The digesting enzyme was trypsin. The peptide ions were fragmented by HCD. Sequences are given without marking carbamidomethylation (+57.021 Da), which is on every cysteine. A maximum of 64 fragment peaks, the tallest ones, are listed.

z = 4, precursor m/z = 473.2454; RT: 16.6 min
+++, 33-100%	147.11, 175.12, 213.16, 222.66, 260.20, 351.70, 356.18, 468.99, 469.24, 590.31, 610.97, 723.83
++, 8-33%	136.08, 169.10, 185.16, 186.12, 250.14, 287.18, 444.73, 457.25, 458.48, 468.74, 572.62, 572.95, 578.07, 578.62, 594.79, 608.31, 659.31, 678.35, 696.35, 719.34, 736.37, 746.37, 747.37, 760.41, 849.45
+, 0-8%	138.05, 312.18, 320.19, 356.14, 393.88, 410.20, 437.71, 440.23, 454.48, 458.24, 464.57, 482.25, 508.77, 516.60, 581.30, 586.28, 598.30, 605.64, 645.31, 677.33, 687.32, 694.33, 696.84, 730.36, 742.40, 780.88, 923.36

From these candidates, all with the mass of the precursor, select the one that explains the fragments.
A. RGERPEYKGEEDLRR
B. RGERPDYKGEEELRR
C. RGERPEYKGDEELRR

RGERPDYKGEEELRR, labeled B.

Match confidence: confident, 99%
Marked peaks: 136.08 -> imm Y | 175.12 -> y1 | 186.12 -> int. KG | 222.66 -> y3++ | 250.14 -> b4++ | 287.18 -> y4++ | 351.70 -> y5++ | 356.18 -> b6++ | 393.88 -> y9+++ | 437.71 -> b7++ | 444.73 -> y7++ | 464.57 -> y11+++ | 468.74 -> precursor-H2O++++ | 468.99 -> precursor-NH3++++ | 469.24 -> precursor-NH3++++ isotope | 482.25 -> b4-NH3 | 508.77 -> y8++ | 516.60 -> y12+++ | 572.62 -> b14+++ | 572.95 -> b14+++ isotope | 578.62 -> y14+++ | 581.30 -> y9-H2O++ | 590.31 -> y9++ | 594.79 -> b10++ | 659.31 -> b11++ | 694.33 -> b6-NH3 | 696.35 -> y11++ | 723.83 -> b12++